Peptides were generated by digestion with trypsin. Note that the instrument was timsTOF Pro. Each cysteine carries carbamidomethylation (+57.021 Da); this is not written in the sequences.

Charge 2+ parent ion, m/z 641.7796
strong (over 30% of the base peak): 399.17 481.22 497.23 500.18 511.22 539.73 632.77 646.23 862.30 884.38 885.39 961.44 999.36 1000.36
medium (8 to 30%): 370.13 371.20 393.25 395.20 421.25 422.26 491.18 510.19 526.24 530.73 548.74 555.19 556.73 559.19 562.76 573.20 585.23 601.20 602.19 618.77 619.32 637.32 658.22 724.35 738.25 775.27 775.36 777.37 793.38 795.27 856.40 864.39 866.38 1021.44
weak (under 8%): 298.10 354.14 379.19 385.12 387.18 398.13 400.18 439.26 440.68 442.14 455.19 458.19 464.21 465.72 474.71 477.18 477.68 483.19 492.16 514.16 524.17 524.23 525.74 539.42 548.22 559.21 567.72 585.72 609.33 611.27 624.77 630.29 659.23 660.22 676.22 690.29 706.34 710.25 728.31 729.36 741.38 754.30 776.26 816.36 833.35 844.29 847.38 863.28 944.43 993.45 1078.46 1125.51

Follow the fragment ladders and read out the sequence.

The neutral mass of the precursor (m/z 641.7796, 2+) is 1281.545 Da.

y ladder from the C-terminus, baseline water + proton = 19.018:
y 399.17: +380.15 = an unassigned stretch
y 559.21: +160.04 = C(+57.02)
y 646.23: +87.02 = S
y 775.27: +129.04 = E
y 862.30: +87.03 = S
y 999.36: +137.06 = H
From the final y ion to the whole peptide (MH+): 283.19 = an unassigned stretch

Take a proton (1.007) as the start and read the b series from the N-terminus:
b 421.25: +420.24 = an unassigned stretch
b 637.32: +216.07 = a gap that fits D + T, or E + S (order open)
b 724.35: +87.03 = S
b 884.38: +160.03 = C(+57.02)
b 1021.44: +137.06 = H
b 1078.46: +57.02 = G
From the final b ion to the full peptide (MH+, water subtracted): 186.08 = W

Putting the steps together: <gap 283.19>HSESCHGW. This is not a full sequence.

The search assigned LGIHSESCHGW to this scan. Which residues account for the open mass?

283.19 = LGI (calculated 283.190)
Its calculated mass is 1281.556 Da, and the precursor gives 1281.545.

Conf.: almost certain, 99%
Annotation:
- y8 2+, 500.18
- y7, 862.30
- b10 2+, 539.73
- y8 M+1, 1000.36
- y8, 999.36
- precursor-H2O 2+, 632.77
- y3, 399.17
- b8 M+1, 885.39
- b8, 884.38
- y5, 646.23
- b9 2+, 511.22
- b8-H2O, 866.38
- y10 2+, 585.23
- b4, 421.25
- b6, 637.32
- y6, 775.27
- a4, 393.25
- b7, 724.35
- b9, 1021.44
- y8-H2O 2+, 491.18
- b10-H2O 2+, 530.73
- y9 2+, 556.73
- b6-H2O, 619.32
- internal-GIHS, 395.20
- internal-SCHG, 442.14
- y4, 559.21
- y7-H2O, 844.29
- internal-SCH, 385.12
- internal-HSE, 354.14
- b7-H2O, 706.34
- a9, 993.45
- a6, 609.33
- internal-ESCH, 514.16
- b10, 1078.46